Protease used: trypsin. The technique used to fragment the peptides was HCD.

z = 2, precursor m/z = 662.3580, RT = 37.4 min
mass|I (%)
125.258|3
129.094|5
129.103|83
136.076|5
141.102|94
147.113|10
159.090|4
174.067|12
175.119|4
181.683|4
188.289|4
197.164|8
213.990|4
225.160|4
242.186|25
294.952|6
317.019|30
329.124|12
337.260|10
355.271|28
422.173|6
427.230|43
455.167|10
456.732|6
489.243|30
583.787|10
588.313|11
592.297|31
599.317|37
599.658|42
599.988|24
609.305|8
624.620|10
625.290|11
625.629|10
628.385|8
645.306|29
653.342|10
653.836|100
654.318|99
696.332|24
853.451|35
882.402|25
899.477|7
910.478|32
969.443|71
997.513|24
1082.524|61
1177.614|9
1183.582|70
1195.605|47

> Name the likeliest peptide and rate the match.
{"KLISWSGNYQK": "99%"}

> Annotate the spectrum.
147.113 y1 | 609.305 y5 | 696.332 y6 | 882.402 y7 | 969.443 y8 | 1082.524 y9 | 1195.605 y10 | 242.186 b2 | 355.271 b3 | 628.385 b5 | 1177.614 b10 | 129.103 y1-H2O | 225.160 b2-NH3 | 337.260 b3-H2O | 653.342 prec-H2O 2+ | 653.836 prec-NH3 2+ | 136.076 imm Y | 159.090 imm W

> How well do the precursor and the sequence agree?
Since the calculated m/z is 662.3564, the error works out to +2.4 ppm.